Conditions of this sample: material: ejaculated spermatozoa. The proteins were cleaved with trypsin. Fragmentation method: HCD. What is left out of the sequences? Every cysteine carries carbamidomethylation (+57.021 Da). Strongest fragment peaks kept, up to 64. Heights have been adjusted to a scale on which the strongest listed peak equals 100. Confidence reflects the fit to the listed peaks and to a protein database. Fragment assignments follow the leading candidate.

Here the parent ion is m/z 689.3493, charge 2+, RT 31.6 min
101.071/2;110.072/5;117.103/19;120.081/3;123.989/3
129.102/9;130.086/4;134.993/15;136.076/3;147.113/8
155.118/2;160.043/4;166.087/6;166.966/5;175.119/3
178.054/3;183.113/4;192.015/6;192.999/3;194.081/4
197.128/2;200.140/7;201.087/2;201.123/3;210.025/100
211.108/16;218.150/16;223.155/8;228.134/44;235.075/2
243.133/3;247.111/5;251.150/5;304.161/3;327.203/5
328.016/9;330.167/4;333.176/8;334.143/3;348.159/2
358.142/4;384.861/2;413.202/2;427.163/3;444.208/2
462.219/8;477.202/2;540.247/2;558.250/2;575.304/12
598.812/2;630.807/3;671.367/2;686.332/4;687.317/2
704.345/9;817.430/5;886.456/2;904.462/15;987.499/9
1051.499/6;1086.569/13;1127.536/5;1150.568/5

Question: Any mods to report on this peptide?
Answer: Yes. On the peptide: oxidation on M4.

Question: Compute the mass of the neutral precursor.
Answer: 1376.684 Da, obtained as 2 × (m/z − 1.00728).

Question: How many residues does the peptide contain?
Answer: A total of 12 residues.

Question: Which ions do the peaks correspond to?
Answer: 147.113 = y1 +K | 218.150 = y2 +A | 333.176 = y3 +D | 462.219 = y4 +E | 575.304 = y5 +L | 704.345 = y6 +E | 817.430 = y7 +L | 904.462 = y8 +S | 1051.499 = y9 +M(+15.99) | 1150.568 = y10 +V | 228.134 = b2 +VQ | 327.203 = b3 +V | 129.102 = y1-H2O | 130.086 = y1-NH3 | 201.123 = y2-NH3 | 444.208 = y4-H2O | 686.332 = y6-H2O | 687.317 = y6-NH3 | 886.456 = y8-H2O | 987.499 = y9-CH4SO | 1086.569 = y10-CH4SO | 630.807 = y11-H2O²⁺ | 211.108 = b2-NH3 | 200.140 = a2 | 330.167 = internal SLE | 334.143 = internal VM(+15.99)S | 348.159 = internal M(+15.99)SL | 477.202 = internal M(+15.99)SLE | 101.071 = Imm-Q

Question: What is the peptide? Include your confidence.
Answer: VQVM(+15.99)SLELEDAK
Assignment confidence: almost certain
Could also be: none found

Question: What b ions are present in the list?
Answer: b2 and b3.

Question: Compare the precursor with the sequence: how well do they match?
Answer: Calc. m/z 689.3501, error -1.2 ppm.

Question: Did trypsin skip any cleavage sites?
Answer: None.